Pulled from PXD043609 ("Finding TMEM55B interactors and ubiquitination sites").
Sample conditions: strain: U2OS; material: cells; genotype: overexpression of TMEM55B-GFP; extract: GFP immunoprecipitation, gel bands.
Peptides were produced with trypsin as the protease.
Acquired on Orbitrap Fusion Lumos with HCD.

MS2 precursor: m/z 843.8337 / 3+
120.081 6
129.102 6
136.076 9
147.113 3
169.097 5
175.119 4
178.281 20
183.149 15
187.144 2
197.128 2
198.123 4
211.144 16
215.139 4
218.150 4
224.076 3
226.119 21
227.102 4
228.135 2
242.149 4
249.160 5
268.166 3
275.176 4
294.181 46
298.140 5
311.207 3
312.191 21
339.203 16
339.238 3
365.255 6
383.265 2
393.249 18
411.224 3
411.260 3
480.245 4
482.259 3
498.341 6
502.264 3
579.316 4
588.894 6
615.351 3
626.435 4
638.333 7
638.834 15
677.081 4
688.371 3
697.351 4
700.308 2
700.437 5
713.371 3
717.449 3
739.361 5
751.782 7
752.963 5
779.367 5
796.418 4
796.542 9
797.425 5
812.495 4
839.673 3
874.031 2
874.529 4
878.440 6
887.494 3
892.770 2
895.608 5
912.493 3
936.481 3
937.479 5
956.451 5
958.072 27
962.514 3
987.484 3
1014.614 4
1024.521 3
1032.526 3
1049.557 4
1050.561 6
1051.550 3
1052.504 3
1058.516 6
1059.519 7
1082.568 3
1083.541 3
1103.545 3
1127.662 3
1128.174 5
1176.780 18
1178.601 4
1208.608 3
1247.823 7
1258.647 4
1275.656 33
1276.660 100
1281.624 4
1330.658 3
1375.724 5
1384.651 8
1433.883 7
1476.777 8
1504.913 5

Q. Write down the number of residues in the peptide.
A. The peptide is 24 residues long.

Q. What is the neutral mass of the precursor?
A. 2528.479 Da, from (m/z − 1.00728) × 3.

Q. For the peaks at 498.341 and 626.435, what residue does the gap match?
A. That is a gap of 128.094, so it matches lysine (K) (residue mass 128.095).

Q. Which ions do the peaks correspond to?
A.
imm Y 136.076
y1 175.119
a2 249.160
y4 498.341
b4 502.264
y11++ 588.894
b5 615.351
y5 626.435
y14++ 717.449
y22+++ 751.782
y15++ 752.963
y7 796.542
y17++ 874.031
y17++ 13C 874.529
y8 895.608
y19++ 958.072
y20++ 1014.614
y11 1176.780
y12 1247.823
y14 1433.883
y15 1504.913

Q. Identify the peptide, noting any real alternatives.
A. LYPQLPAEIAGEAPALVAVKPLLR
P(correct): 98%
Other candidates: -